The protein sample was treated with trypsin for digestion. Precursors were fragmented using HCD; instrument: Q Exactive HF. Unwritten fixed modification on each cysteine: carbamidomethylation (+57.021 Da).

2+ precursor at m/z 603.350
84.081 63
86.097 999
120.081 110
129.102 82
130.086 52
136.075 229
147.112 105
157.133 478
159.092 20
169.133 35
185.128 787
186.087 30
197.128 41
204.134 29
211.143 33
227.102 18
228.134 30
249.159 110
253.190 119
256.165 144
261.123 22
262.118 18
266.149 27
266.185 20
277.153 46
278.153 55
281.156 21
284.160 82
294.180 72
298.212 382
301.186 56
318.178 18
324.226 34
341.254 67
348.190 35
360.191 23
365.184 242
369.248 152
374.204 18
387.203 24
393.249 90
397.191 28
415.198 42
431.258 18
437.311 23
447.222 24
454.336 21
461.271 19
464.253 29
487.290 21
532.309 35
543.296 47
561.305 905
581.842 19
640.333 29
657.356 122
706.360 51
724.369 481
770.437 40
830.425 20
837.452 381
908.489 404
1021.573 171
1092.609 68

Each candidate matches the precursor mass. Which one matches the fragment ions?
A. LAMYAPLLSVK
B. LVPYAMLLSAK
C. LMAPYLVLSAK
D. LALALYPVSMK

LALALYPVSMK, option D. Match counts for b and y ions: 4 for A, 2 for B, 2 for C and 14 for D.

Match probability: 99%
Peak labels:
86.097: imm(L/I)
561.305: y5
185.128: b2
724.369: y6
157.133: a2
908.489: y8
298.212: b3
837.452: y7
365.184: y3
136.075: imm(Y)
1021.573: y9
369.248: b4
256.165: int(ALA)
249.159: int(LY-CO)
147.112: y1
284.160: int(PVS)
129.102: y1-H2O
1092.609: y10
341.254: a4
84.081: imm(K-NH3)
278.153: y2
130.086: y1-NH3
706.360: y6-H2O
543.296: y5-H2O
277.153: int(LY)
415.198: int(PVSM)
197.128: int(PV)
348.190: int(ALY)
169.133: int(PV-CO)
464.253: y4
266.149: int(PVS-H2O)
447.222: y4-NH3
360.191: int(YPV)
261.123: y2-NH3
281.156: y5 2+
461.271: int(LALY)
374.204: int(LYP)